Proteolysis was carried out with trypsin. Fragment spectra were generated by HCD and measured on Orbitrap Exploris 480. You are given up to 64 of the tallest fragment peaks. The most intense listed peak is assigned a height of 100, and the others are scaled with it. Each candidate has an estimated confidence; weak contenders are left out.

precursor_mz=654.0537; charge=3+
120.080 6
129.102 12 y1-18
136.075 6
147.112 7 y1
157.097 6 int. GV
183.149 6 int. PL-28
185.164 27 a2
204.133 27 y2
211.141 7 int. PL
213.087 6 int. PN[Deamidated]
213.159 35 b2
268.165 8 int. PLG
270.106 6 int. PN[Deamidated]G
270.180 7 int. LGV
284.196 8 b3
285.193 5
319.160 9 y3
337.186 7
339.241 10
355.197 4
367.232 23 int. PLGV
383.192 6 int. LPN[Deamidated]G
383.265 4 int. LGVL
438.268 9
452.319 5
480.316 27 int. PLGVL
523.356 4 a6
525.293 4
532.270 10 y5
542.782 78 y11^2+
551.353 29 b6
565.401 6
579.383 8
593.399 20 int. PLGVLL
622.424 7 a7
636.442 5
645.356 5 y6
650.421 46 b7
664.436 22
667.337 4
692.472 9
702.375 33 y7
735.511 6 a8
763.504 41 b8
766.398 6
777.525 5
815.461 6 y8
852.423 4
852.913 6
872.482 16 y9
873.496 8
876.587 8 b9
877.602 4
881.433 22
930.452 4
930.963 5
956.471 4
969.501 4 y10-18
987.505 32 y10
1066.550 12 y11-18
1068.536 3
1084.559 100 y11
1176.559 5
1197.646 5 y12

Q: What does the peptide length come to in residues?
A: Residue count: 20.

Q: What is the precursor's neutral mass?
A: Neutral mass: 1959.139 Da; formula: (m/z − 1.00728) × 3.

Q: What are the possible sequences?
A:
1) VLAPLGVLLPN[Deamidated]GLGLNVDGK, 0.99

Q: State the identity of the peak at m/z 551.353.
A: The peak at m/z 551.353 is the ion b6, which here means the first 6 residues (VLAPLG), charge 1+.